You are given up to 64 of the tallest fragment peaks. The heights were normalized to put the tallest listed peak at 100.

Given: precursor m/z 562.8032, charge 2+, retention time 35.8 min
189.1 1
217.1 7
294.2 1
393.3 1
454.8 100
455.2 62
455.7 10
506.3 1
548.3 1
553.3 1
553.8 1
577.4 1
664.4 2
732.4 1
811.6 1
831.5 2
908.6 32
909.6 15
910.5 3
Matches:
1. TDPFSALVFK: 99%
Chemical formula: C54H81N11O15 | Cleavages seen: 6 of 9 | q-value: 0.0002 | From protein: Elongation factor G (fusA, B7GU47) | Protein positions: 317-326 | Species: Bifidobacterium longum | Residues the ladder does not order: T1-D2, P3-F4, F9-K10
Ion assignments: 294.2: y2+, 393.3: y3+, 506.3: y4+, 664.4: y6+, 908.6: y8+, 454.8: y8++, 217.1: b2+, 548.3: b5+, 732.4: b7+, 831.5: b8+, 189.1: a2+, 909.6: y8+ iso1

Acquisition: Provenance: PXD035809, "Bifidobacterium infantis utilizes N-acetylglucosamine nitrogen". Species listed for the study: Bifidobacterium longum subsp. infantis and Bifidobacterium longum subsp. infantis ATCC 15697 = JCM 1222 = DSM 20088. The study tests whether Bifidobacterium longum subsp. infantis can use the nitrogen in N-acetylglucosamine (NAG), an amino sugar residue of human milk oligosaccharides, as a nitrogen source. The type strain was grown in modified MRS with complex nitrogen, L-cysteine only, or L-cysteine plus NAG, in triplicate. Some cultures carried 15N-labeled NAG or 15N-labeled L-cysteine so that incorporation into the proteome could be tracked and compared. Experimental condition: strain: ATCC 15697 (UMA 272); material: cells; medium: modified MRS with L-cysteine 0.03% only; time: mid-exponential phase. Proteins were digested with trypsin. For these measurements the instrument was Orbitrap Fusion. Expect fragment mass errors of up to 0.5 m/z.